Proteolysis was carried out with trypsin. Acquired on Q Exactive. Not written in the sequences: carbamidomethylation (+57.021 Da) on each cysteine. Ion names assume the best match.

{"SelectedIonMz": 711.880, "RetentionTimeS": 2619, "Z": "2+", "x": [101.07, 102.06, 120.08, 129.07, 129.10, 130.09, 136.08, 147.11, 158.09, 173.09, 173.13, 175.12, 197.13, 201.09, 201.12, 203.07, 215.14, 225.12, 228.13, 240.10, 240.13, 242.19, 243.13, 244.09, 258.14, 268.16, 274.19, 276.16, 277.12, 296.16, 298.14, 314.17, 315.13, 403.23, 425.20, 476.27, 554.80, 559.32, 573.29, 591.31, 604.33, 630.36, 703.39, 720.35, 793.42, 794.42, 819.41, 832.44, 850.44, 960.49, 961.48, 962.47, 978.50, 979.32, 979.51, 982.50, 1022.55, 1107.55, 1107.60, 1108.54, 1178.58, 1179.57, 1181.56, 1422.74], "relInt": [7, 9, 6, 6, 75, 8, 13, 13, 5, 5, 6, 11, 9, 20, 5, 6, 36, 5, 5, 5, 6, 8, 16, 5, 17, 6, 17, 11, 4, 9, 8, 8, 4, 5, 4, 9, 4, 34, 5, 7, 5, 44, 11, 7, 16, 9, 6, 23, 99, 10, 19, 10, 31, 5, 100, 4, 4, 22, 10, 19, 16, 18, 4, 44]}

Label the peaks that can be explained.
{"y1 +K": 147.11, "y2 +E": 276.16, "y4 +SI": 476.27, "y5 +Q": 604.33, "y6 +V": 703.39, "y7 +E": 832.44, "y8 +F": 979.51, "y9 +K": 1107.60, "b2 +DS": 203.07, "b5 +LKF": 591.31, "b6 +E": 720.35, "b7 +V": 819.41, "y1-H2O": 129.10, "y1-NH3": 130.09, "y2-H2O": 258.14, "y8-NH3": 962.47, "b3-H2O": 298.14, "precursor": 1422.74, "Q immonium": 101.07, "E immonium": 102.06, "F immonium": 120.08}

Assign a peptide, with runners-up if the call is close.
- DSLKFEVQSIEK (firm)
Probably mixed in: ELAEQGYAGVEVR, 2+, precursor 710.86. Ions: y1 175.12, b2 243.13, y2 274.19, b3 314.17, y3 403.23, y5 559.32, y6 630.36, y8 850.44, y9 978.50